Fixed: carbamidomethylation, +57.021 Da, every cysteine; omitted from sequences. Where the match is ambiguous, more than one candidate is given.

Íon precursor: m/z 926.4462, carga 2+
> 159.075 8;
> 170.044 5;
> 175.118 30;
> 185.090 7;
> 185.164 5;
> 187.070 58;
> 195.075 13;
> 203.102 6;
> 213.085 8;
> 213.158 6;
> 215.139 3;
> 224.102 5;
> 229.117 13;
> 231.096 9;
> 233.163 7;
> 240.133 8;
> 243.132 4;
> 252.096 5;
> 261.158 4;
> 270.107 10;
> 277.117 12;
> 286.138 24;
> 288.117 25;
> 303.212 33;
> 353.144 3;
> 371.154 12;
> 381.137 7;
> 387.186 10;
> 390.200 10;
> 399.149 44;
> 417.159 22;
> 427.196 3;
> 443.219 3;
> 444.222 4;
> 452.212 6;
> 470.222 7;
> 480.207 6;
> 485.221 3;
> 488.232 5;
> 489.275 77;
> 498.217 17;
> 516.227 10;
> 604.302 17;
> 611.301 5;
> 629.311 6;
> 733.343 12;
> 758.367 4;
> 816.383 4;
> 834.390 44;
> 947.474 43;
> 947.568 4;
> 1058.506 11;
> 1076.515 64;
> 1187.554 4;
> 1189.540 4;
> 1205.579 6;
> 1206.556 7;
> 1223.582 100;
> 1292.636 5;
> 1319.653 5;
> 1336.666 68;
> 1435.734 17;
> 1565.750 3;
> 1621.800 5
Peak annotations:
159.075: TG internal
175.118: y1
185.164: VL-CO internal
187.070: GE internal
203.102: a2
213.085: b2-H2O
213.158: VL internal
215.139: IT internal
229.117: EV internal
231.096: b2
233.163: LF-CO internal
243.132: EI internal
261.158: LF internal
270.107: b3-H2O
277.117: FE internal
286.138: GEV internal
288.117: b3
303.212: y2
387.186: TGEV internal
390.200: LFE internal
399.149: b4-H2O
417.159: b4
488.232: a5
489.275: y4
498.217: b5-H2O
516.227: b5
604.302: y5
611.301: b6-H2O
629.311: b6
733.343: y6
758.367: b7-H2O
816.383: y7-H2O
834.390: y7
947.474: y8
1058.506: y9-H2O
1076.515: y9
1205.579: y10-H2O
1206.556: y10-NH3
1223.582: y10
1336.666: y11
1435.734: y12
1621.800: y14
Rank 1: ETGEVLFEITEDGEKR (near certain)
Modifications: none
Error: -6.4 ppm
Bonds covered: 13 of 15
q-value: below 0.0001
Residues the ladder does not order: E1-T2, G13-E14

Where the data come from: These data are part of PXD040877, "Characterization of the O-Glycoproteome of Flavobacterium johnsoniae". The analysed material came from Flavobacterium johnsoniae UW101. Sample details: strain: UW101; material: soluble fraction; extract: SDS-PAGE gel bands, trypsin digest. Protease used: trypsin. MS instrument: Orbitrap Fusion Lumos.